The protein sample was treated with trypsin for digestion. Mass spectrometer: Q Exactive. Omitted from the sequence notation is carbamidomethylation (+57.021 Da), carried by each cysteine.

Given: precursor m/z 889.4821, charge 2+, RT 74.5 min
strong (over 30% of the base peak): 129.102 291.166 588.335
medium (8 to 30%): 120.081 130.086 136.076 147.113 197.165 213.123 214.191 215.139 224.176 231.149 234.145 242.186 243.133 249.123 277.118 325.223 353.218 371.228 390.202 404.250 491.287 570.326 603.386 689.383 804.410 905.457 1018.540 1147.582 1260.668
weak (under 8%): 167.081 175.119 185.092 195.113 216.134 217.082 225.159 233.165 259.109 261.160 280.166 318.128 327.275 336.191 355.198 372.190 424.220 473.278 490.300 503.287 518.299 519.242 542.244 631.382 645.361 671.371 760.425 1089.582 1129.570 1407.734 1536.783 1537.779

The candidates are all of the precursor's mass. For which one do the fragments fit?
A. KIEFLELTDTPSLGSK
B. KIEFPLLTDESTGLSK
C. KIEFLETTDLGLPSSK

It's A: KIEFLELTDTPSLGSK.

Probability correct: 99%
Assigned peaks: immonium F (120.081) | y1-H2O (129.102) | y1-NH3 (130.086) | y1 (147.113) | internal-PS-H2O (167.081) | internal-PS (185.092) | a2 (214.191) | internal-LT (215.139) | y2-H2O (216.134) | internal-TD (217.082) | b2-H2O (224.176) | b2-NH3 (225.159) | internal-FL-CO (233.165) | y2 (234.145) | b2 (242.186) | internal-IE (243.133) | internal-EF-CO (249.123) | internal-EF-H2O (259.109) | internal-FL (261.160) | internal-EF (277.118) | y3 (291.166) | internal-TDT (318.128) | b3-H2O (353.218) | internal-PSLG (355.198) | b3 (371.228) | internal-IEF-H2O (372.190) | internal-IEF (390.202) | y4 (404.250) | a4 (490.300) | y5 (491.287) | internal-IEFL (503.287) | b4 (518.299) | internal-EFLE (519.242) | y6-H2O (570.326) | y6 (588.335) | a5 (603.386) | b5 (631.382) | y7-H2O (671.371) | y7 (689.383) | b6 (760.425) | y8 (804.410) | y9 (905.457) | y10 (1018.540) | b9 (1089.582) | y11-H2O (1129.570) | y11 (1147.582) | y12 (1260.668) | y13 (1407.734) | y14 (1536.783) | y14 isotope (1537.779)